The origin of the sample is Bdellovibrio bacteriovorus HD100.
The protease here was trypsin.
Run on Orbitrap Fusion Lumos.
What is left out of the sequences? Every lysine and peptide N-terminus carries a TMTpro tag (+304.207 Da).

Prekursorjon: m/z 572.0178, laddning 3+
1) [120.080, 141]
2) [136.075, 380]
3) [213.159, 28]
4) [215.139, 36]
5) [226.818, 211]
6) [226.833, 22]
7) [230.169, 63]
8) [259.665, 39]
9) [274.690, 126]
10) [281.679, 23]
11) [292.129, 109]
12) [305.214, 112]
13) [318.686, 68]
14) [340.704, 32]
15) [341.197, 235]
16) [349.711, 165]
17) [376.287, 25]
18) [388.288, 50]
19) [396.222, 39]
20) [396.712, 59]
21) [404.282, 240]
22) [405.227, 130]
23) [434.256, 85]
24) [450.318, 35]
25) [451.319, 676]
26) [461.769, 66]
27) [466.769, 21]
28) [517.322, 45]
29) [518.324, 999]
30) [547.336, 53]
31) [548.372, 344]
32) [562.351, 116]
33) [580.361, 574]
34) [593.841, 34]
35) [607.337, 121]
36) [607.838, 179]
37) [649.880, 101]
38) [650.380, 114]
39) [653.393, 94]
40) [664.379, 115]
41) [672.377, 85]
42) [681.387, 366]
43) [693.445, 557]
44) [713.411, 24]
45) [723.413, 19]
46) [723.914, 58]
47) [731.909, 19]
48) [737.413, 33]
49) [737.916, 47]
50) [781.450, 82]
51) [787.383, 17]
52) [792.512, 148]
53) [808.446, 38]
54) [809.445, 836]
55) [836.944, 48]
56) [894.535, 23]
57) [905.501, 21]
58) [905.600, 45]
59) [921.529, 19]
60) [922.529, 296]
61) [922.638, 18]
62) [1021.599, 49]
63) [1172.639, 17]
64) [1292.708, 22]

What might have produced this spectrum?
VNYQLVLEK
P(correct): 99%
Close rivals: none in contention

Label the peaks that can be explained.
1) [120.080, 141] [none]
2) [136.075, 380] [imm Y]
3) [213.159, 28] [internal LV]
4) [215.139, 36] [none]
5) [226.818, 211] [none]
6) [226.833, 22] [none]
7) [230.169, 63] [none]
8) [259.665, 39] [none]
9) [274.690, 126] [none]
10) [281.679, 23] [y2-H2O++]
11) [292.129, 109] [internal YQ]
12) [305.214, 112] [intact tag]
13) [318.686, 68] [none]
14) [340.704, 32] [none]
15) [341.197, 235] [none]
16) [349.711, 165] [none]
17) [376.287, 25] [a1]
18) [388.288, 50] [none]
19) [396.222, 39] [none]
20) [396.712, 59] [none]
21) [404.282, 240] [b1]
22) [405.227, 130] [none]
23) [434.256, 85] [none]
24) [450.318, 35] [none]
25) [451.319, 676] [y1]
26) [461.769, 66] [none]
27) [466.769, 21] [none]
28) [517.322, 45] [none]
29) [518.324, 999] [b2]
30) [547.336, 53] [none]
31) [548.372, 344] [none]
32) [562.351, 116] [y2-H2O]
33) [580.361, 574] [y2]
34) [593.841, 34] [none]
35) [607.337, 121] [none]
36) [607.838, 179] [none]
37) [649.880, 101] [none]
38) [650.380, 114] [none]
39) [653.393, 94] [a3]
40) [664.379, 115] [none]
41) [672.377, 85] [none]
42) [681.387, 366] [b3]
43) [693.445, 557] [y3]
44) [713.411, 24] [none]
45) [723.413, 19] [none]
46) [723.914, 58] [none]
47) [731.909, 19] [none]
48) [737.413, 33] [none]
49) [737.916, 47] [none]
50) [781.450, 82] [a4]
51) [787.383, 17] [none]
52) [792.512, 148] [y4]
53) [808.446, 38] [none]
54) [809.445, 836] [b4]
55) [836.944, 48] [none]
56) [894.535, 23] [a5]
57) [905.501, 21] [b5-NH3]
58) [905.600, 45] [y5]
59) [921.529, 19] [none]
60) [922.529, 296] [b5]
61) [922.638, 18] [none]
62) [1021.599, 49] [b6]
63) [1172.639, 17] [none]
64) [1292.708, 22] [none]

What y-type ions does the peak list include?
y1, y2, y3, y4 and y5.